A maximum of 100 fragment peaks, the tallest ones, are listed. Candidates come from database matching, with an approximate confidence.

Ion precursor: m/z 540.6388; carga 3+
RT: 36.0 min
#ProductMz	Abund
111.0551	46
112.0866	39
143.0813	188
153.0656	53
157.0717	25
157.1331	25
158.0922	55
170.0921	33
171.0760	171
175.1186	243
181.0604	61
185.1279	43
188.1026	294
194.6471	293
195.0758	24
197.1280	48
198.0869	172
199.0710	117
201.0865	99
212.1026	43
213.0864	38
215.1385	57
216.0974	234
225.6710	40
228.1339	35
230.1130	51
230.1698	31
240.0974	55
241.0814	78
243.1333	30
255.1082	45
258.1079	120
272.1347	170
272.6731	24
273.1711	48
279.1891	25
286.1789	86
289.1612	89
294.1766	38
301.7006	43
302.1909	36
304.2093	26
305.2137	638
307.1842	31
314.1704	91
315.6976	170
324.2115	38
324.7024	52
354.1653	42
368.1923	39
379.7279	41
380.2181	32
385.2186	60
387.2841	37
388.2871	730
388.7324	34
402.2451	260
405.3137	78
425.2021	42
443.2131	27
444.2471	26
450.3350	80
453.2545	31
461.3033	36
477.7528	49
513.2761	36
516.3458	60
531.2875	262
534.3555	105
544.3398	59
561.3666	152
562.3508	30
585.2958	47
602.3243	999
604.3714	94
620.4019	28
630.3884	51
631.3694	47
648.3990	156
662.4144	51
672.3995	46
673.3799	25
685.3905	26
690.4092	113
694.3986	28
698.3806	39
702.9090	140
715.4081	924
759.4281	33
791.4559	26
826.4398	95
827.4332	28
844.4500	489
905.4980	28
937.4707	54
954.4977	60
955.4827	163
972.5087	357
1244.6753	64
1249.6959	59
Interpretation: NTK[TMTpro]QEIAEINR (prob. 99%)
Modified residues: a TMTpro tag on K3
Mass error: -1.1 ppm
Bonds covered: 9 of 10
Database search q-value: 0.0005
Marked peaks: R-NH3 immonium = 112.0866, internal-IA-CO = 157.1331, y1-NH3+ = 158.0922, y1+ = 175.1186, internal-IA = 185.1279, a2+ = 188.1026, b2-H2O+ = 198.0869, b2-NH3+ = 199.0710, internal-AE = 201.0865, internal-EI-CO = 215.1385, b2+ = 216.0974, internal-IN = 228.1339, internal-QE-CO = 230.1130, internal-QE-H2O = 240.0974, internal-EI = 243.1333, internal-QE = 258.1079, y2-NH3+ = 272.1347, y2+ = 289.1612, whole tag = 305.2137, internal-EIA = 314.1704, b3-H2O++ = 315.6976, b3++ = 324.7024, b4-H2O++ = 379.7279, b4-NH3++ = 380.2181, y3-NH3+ = 385.2186, b4++ = 388.7324, y3+ = 402.2451, internal-EIAE = 443.2131, b5-H2O++ = 444.2471, b5++ = 453.2545, y8-H2O++ = 477.7528, y4-H2O+ = 513.2761, internal-TK[TMTpro]-H2O = 516.3458, y4+ = 531.2875, internal-TK[TMTpro] = 534.3555, internal-K[TMTpro]Q = 561.3666, y5-NH3+ = 585.2958, y5+ = 602.3243, a3+ = 620.4019, b3-H2O+ = 630.3884, b3-NH3+ = 631.3694, b3+ = 648.3990, internal-TK[TMTpro]Q = 662.4144, internal-K[TMTpro]QE-H2O = 672.3995, internal-K[TMTpro]QE = 690.4092, y9-NH3++ = 694.3986, y6-NH3+ = 698.3806, y9++ = 702.9090, y6+ = 715.4081, b4-NH3+ = 759.4281, internal-TK[TMTpro]QE = 791.4559, y7-H2O+ = 826.4398, y7+ = 844.4500, b5+ = 905.4980, y8-H2O+ = 954.4977, y8-NH3+ = 955.4827, y8+ = 972.5087

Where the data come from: Sampled organism(s): Homo sapiens. Digestion enzyme: trypsin. Recorded with HCD fragmentation (instrument: Orbitrap Exploris 480).